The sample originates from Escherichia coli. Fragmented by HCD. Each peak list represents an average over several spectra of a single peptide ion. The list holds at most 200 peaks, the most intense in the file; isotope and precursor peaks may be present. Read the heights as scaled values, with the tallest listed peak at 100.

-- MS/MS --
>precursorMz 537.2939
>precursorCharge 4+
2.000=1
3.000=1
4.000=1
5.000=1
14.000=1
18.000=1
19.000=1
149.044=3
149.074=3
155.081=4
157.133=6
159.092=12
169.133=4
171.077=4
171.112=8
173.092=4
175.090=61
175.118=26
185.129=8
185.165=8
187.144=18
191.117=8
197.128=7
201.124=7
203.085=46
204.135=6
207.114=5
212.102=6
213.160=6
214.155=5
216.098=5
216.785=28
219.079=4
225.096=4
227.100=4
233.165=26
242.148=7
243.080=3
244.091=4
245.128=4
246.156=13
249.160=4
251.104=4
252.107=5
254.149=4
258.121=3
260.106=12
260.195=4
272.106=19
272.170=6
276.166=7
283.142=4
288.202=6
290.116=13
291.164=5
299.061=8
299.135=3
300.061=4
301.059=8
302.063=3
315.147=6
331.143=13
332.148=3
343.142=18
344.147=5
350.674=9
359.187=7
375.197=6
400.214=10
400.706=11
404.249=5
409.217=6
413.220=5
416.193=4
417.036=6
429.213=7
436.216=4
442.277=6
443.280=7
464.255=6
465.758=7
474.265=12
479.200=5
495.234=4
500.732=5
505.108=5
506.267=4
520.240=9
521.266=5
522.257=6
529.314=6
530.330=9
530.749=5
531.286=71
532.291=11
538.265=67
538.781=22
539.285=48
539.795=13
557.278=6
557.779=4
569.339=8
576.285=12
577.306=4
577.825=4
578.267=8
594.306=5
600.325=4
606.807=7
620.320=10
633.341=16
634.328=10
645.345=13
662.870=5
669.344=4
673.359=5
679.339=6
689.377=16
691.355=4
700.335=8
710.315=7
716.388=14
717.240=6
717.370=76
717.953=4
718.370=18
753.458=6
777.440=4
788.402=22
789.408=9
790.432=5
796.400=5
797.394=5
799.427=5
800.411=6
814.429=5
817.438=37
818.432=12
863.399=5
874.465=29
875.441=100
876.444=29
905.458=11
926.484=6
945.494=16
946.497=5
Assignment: VITLTGKDGGKMAGTADIEIR
Est. probability: 0.99
Chemical formula: C91H160N26O31S; Intensity explained: 22%; Backbone bonds with an ion: 12 of 20; Order not fixed by the main ion series: V1-I2, T3-G6, D8-M12
Assigned peaks: y1 at 175.118 | a2 at 185.165 | b2 at 213.160 | internal MAG at 260.106 | y2 at 288.202 | y3-NH3 at 400.214 | y7-NH3^2 at 400.706 | y7^2 at 409.217 | y8-NH3^2 at 429.213 | y9-H2O^2 at 464.255 | y15^3 at 521.266 | y4 at 530.330 | b18^3 at 577.306 | y11-NH3^2 at 594.306 | b19^3 at 620.320 | y5 at 645.345 | y6 at 716.388 | y14^2 at 717.370 | y7-H2O at 799.427 | y7-NH3 at 800.411 | y7 at 817.438 | y7+i at 818.432 | y8 at 874.465 | y9 at 945.494 | y9+i at 946.497